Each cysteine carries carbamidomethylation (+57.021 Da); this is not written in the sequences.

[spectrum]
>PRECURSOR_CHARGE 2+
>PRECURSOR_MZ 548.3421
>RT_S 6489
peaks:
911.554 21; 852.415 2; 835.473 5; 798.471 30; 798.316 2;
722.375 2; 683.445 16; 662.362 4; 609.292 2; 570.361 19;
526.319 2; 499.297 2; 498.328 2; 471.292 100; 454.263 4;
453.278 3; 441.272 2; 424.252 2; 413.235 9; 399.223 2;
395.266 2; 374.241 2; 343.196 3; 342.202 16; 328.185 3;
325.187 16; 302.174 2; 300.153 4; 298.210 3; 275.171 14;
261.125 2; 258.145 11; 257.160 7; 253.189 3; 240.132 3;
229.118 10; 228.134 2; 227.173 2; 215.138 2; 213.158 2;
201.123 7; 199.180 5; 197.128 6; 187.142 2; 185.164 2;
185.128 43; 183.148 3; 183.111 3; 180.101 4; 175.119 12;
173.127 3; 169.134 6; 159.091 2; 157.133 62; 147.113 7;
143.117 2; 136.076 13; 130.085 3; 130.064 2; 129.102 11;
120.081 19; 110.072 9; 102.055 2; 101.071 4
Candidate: ALLN[Deamidated]LVPVQK
P(correct): 0.99
Modified residues: deamidation on N4
Elemental formula: C51H90N12O14
Theoretical neutral mass: 1094.6699 Da
Intensity explained: 80%
Bonds covered: 8 of 9
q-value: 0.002
Protein match: Band 3 anion transport protein (Slc4a1, P04919)
Protein's organism: Mus musculus
Order not fixed by the main ion series: A1-L2
Interpreted peaks:
y4: 471.29
a2: 157.13
b2: 185.13
y7: 798.47
y8: 911.55
y5: 570.36
int(PVQ): 325.19
int(LLN[Deamidated]): 342.20
y6: 683.45
y2: 275.17
y2-NH3: 258.15
y1-H2O: 129.10
int(LN[Deamidated]): 229.12
b4: 413.24
int(LN[Deamidated]-CO): 201.12
y2-H2O: 257.16
y1: 147.11
int(VP): 197.13
int(VP-CO): 169.13
int(LL-CO): 199.18
Q immonium: 101.07
y4-NH3: 454.26
b3: 298.21
y1-NH3: 130.09
int(N[Deamidated]LV): 328.19
y4-H2O: 453.28
int(LL): 227.17
int(LV): 213.16
int(LV-CO): 185.16
int(VQ): 228.13
int(LN[Deamidated]LV): 441.27
b5: 526.32
y3: 374.24
int(VPVQ): 424.25
a5: 498.33

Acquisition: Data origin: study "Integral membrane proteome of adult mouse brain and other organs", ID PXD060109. Source organism: Mus musculus. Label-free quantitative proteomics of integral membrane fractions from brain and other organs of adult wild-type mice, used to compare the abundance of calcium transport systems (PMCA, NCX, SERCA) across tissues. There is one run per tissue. Sample details: genotype: wild type; material: spleen; extract: integral membrane fraction (carbonate-extracted); time: adult. Peptides were produced with trypsin as the protease.